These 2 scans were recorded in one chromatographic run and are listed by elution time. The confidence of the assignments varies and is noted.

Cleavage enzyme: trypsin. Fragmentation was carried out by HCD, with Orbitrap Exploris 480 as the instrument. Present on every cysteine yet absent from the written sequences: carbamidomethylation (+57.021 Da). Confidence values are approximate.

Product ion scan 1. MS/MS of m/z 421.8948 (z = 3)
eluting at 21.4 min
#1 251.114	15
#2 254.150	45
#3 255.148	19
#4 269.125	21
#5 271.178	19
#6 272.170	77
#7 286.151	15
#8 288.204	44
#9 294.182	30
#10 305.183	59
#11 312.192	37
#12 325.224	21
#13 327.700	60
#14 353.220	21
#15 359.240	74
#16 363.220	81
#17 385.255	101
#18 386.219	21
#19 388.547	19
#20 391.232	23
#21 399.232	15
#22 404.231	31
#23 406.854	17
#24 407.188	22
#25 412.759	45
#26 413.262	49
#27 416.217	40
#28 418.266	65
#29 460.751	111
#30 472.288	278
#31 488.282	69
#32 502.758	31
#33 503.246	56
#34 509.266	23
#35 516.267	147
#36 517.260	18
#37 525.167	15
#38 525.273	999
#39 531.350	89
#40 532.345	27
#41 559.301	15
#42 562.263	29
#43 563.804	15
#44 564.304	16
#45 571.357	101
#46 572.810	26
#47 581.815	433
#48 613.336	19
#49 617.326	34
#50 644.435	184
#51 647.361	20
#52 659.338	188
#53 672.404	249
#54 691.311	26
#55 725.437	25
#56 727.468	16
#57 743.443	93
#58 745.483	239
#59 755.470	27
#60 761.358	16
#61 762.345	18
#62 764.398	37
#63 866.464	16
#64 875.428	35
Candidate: no reliable match
Part of the spectrum fits: PTLILSAK (2+, m/z 421.77): 305.183 [y3], 312.192 [b3], 418.266 [y4], 531.350 [y5], 644.435 [y6], 745.483 [y7]

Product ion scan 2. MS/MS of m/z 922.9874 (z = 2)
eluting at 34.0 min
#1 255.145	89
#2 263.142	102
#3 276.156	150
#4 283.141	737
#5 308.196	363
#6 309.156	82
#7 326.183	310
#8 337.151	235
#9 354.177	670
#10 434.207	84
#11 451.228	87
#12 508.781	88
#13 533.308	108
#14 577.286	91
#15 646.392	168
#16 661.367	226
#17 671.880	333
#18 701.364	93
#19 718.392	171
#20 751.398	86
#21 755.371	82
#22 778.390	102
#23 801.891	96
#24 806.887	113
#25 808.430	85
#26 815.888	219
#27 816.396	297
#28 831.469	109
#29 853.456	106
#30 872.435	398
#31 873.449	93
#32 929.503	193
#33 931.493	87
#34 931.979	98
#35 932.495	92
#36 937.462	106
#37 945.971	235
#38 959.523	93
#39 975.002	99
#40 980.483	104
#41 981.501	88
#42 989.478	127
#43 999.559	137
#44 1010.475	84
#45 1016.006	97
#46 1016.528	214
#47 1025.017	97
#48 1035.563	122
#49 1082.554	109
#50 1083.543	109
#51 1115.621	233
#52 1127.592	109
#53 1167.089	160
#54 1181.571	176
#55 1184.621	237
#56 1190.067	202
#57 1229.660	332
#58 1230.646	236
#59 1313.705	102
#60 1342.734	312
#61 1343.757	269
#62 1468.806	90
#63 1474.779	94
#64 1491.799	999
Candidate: CPKLAM(ox)PSLAVVKGDSR (25%); alternatively none of these (75%)
Assignments: 434.207 [y4], 661.367 [y6], 831.469 [y8], 1184.621 [b11], 1468.806 [b14]